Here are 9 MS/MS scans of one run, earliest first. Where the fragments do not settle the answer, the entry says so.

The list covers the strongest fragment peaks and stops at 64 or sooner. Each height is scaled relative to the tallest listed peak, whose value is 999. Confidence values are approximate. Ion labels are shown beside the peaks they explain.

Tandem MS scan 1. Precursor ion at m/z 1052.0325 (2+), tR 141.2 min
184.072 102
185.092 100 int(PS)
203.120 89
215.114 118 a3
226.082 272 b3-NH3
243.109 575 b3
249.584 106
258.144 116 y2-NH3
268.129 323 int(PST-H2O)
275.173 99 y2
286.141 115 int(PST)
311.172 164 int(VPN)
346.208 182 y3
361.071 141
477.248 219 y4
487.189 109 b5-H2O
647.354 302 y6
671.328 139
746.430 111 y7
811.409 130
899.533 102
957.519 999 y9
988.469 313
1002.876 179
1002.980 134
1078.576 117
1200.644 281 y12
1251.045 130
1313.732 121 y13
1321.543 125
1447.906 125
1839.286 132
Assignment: NGAFDPSTIGSVPNVGLMAQK
P(correct): 0.90
Species: Chlorobaculum tepidum

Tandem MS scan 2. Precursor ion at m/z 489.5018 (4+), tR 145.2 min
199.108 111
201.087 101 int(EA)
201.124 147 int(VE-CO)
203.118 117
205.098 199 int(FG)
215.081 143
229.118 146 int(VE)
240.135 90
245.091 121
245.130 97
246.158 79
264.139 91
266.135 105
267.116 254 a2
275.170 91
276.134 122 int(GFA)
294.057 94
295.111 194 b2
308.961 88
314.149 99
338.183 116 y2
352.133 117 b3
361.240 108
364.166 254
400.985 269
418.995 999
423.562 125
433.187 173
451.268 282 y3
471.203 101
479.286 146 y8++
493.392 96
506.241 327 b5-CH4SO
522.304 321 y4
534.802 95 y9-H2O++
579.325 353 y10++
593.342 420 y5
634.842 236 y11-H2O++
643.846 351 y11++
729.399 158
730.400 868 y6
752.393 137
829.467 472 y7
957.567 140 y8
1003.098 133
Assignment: M[+15.9949]FGFAVEAEKVHAALYR
P(correct): 0.99
Species: Chlorobaculum tepidum

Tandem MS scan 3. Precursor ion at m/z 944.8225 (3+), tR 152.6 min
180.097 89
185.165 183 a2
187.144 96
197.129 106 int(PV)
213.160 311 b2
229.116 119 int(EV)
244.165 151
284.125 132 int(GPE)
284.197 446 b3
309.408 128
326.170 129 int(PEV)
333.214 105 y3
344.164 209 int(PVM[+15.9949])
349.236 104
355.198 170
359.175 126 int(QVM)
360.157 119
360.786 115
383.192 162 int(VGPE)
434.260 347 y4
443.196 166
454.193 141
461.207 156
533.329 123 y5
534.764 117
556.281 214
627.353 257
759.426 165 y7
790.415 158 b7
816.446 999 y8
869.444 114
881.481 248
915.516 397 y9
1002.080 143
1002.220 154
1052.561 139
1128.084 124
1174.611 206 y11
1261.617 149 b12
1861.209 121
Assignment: VLAYPVM[+15.9949]PGSETIGQVMQVGPEVTSVK
P(correct): 0.90
Species: Chlorobaculum tepidum

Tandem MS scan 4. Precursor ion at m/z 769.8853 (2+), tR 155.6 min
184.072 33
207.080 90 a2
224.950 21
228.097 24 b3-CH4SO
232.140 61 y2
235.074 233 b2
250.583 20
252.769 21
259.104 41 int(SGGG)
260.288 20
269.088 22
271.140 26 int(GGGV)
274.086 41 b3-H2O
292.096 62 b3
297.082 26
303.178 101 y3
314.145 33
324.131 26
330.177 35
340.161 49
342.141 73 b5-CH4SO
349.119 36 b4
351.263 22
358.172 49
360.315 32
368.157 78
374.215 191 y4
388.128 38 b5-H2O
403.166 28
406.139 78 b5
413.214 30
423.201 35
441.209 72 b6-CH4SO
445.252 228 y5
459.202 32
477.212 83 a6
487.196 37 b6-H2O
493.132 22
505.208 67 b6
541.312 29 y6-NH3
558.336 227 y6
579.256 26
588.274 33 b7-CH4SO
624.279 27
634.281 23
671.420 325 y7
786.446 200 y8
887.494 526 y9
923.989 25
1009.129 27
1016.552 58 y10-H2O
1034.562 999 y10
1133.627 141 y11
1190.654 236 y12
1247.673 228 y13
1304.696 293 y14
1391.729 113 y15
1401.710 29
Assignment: M[+15.9949]SGGGVFTDILAAAGR
P(correct): 0.99
Species: Chlorobaculum tepidum

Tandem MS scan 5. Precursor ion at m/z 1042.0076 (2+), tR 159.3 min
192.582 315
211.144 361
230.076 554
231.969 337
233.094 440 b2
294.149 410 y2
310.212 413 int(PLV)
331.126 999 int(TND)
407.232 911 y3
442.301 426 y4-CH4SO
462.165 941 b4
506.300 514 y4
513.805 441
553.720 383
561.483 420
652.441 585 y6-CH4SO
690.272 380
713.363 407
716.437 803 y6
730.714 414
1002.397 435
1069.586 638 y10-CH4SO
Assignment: MTNDIFDISDNTPLVLM[+15.9949]K
P(correct): 0.90
Species: Chlorobaculum tepidum

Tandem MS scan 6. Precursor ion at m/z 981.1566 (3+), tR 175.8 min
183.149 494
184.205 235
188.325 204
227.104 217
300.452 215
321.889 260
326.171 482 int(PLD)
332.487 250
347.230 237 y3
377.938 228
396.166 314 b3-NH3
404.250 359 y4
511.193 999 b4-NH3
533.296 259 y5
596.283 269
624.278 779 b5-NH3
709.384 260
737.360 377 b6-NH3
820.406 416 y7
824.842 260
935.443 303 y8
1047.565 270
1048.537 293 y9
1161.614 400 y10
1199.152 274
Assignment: QFHDILMKVPLDNNDLIDTWEGTVK
P(correct): 0.90
Species: Chlorobaculum tepidum

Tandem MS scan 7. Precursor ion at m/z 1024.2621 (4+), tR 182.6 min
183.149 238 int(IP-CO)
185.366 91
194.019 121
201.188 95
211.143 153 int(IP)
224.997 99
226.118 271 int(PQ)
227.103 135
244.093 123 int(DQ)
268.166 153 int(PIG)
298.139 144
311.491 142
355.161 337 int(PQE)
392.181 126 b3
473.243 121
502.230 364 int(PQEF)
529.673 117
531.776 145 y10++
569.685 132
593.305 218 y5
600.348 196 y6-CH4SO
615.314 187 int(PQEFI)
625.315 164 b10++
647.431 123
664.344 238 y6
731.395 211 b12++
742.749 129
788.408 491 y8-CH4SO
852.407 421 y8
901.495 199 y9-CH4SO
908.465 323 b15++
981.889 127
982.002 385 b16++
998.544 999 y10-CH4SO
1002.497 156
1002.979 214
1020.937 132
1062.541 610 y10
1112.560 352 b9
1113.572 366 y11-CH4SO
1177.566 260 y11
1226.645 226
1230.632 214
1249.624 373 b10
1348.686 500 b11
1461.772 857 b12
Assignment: YLDIDHEIIHVIPQEFIVDDQDGVLDPIGMAGTIM[+15.9949]R
P(correct): 0.90
Species: Chlorobaculum tepidum

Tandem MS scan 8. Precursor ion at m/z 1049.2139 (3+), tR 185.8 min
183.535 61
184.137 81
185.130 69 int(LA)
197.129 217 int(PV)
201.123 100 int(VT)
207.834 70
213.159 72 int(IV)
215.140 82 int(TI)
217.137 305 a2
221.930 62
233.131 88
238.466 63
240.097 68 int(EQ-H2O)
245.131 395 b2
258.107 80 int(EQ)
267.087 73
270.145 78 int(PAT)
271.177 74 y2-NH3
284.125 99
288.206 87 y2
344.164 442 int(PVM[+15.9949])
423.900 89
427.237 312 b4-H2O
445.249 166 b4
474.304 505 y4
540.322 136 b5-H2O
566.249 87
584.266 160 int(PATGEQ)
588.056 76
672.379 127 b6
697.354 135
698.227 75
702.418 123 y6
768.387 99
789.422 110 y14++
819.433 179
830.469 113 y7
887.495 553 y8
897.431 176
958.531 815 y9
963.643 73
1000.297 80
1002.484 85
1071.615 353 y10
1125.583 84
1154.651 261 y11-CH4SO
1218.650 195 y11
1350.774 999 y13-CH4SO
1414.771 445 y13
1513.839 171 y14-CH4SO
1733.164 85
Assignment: MIVTINPATGEQLAEYPVM[+15.9949]IAGQIDSVLR
P(correct): 0.90
Species: Chlorobaculum tepidum

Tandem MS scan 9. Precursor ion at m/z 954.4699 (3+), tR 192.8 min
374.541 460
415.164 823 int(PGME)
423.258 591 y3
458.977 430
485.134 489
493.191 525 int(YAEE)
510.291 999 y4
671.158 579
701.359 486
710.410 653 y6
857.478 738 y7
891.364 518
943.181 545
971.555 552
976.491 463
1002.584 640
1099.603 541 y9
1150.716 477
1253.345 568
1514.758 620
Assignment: GIEGVYAEEMGVLPGMEELFSLSYIK
P(correct): 0.60
Other contenders: anything else, 0.40

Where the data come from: Sample from Chlorobaculum tepidum TLS. Digested with trypsin. The method of fragmentation was HCD.